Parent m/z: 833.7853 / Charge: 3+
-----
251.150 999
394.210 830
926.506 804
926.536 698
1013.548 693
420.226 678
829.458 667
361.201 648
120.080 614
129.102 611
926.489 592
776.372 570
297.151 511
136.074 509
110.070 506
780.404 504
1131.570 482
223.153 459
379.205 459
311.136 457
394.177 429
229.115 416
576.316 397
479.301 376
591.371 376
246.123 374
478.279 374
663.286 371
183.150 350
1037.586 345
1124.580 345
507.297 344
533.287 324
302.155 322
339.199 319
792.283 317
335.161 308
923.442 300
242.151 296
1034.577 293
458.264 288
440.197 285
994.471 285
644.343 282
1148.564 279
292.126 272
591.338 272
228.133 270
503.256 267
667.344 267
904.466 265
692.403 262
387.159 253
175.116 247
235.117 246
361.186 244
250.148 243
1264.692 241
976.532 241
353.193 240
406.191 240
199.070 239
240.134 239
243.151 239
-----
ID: HLQVITLDNNPLQSPPAQIC[Carbamidomethyl]IK
Assignment confidence: 0.90
Other contenders: none
Calculated mass: 2498.3315 Da
Bond coverage: 10 of 21
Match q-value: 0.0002
Protein: DISP complex protein LRCH3 (Lrch3, Q8BVU0)
Taxon: Mus musculus
Precursor neutral mass: 2498.334 Da
Residues whose order the peaks leave open: H1-L2, L7-N9, N10-Q13, P16-I19, C20-K22
Fragment ions:
y3: 420.226
y7: 829.458
y8: 926.506
y9: 1013.548
y16++: 904.466
b2: 251.150
b3: 379.205
b4: 478.279
b5: 591.371
b6: 692.403
b9: 1034.577
y1-H2O: 129.102
y5-NH3: 644.343
y10-NH3: 1124.580
b3-H2O: 361.201
b10-NH3: 1131.570
a2: 223.153
int PPAQ: 394.210
imm(H): 110.070

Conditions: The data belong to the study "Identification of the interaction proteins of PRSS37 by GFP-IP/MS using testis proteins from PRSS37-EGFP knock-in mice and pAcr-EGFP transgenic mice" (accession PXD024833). Organism(s): Mus musculus. Sample conditions: material: testis; genotype: PRSS37-EGFP knock-in heterozygous; extract: anti-GFP immunoprecipitation. Protein cleavage by trypsin. The instrument used was TripleTOF 5600.